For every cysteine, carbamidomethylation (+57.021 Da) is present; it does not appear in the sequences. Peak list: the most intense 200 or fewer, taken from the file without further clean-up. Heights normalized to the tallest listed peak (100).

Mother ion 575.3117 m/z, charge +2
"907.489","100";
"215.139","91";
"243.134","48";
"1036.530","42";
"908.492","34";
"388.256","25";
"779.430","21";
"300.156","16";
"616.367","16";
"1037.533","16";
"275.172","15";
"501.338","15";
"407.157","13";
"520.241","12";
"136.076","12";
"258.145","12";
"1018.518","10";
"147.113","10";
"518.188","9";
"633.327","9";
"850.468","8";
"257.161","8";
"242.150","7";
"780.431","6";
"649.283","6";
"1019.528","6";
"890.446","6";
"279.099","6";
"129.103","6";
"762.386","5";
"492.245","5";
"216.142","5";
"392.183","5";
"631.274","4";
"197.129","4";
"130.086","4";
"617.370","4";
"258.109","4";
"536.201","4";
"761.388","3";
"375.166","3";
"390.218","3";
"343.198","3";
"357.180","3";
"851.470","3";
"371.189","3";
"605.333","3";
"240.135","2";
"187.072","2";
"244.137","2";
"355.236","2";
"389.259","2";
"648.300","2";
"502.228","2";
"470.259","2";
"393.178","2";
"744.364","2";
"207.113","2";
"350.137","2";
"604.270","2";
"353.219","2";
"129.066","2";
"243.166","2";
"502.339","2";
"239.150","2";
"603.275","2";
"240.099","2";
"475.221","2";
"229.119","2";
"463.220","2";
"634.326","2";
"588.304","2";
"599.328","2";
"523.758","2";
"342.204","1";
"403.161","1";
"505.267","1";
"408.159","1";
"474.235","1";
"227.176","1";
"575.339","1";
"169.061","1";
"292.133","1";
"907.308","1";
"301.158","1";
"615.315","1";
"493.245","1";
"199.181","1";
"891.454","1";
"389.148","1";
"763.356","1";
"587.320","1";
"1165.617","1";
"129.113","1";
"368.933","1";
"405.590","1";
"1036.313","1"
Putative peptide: IEGAYDILQK (confidence 0.99)
Mods: none
Monoisotopic mass: 1148.6077 Da
Share of listed intensity explained: 84%
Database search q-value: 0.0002
Peak labels:
147.113 → y1
275.172 → y2
388.256 → y3
501.338 → y4
616.367 → y5
779.430 → y6
390.218 → y6++
850.468 → y7
907.489 → y8
1036.530 → y9
243.134 → b2
300.156 → b3
371.189 → b4
649.283 → b6
129.103 → y1-H2O
130.086 → y1-NH3
257.161 → y2-H2O
258.145 → y2-NH3
1018.518 → y9-H2O
631.274 → b6-H2O
215.139 → a2
343.198 → a4
129.066 → internal GA
169.061 → internal EG-H2O
187.072 → internal EG
199.181 → internal IL-CO
227.176 → internal IL
229.119 → internal DI
240.099 → internal EGA-H2O
242.150 → internal LQ
258.109 → internal EGA
279.099 → internal YD
342.204 → internal DIL
350.137 → internal AYD
355.236 → internal ILQ
392.183 → internal YDI
407.157 → internal GAYD
463.220 → internal AYDI
470.259 → internal DILQ
505.267 → internal YDIL
136.076 → immonium Y
216.142 → a2 isotope
244.137 → b2 isotope
301.158 → b3 isotope
389.259 → y3 isotope
408.159 → internal GAYD isotope
502.339 → y4 isotope
617.370 → y5 isotope
780.431 → y6 isotope
851.470 → y7 isotope
908.492 → y8 isotope
1019.528 → y9-H2O isotope
1037.533 → y9 isotope

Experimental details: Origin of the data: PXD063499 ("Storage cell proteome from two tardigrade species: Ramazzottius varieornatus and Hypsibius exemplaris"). Species listed for the study: Ramazzottius varieornatus and Hypsibius exemplaris. The sample: material: storage cells; treatment: starved 48 h. Digestion protease: trypsin. Instrument = Orbitrap Exploris 480; fragmentation = HCD.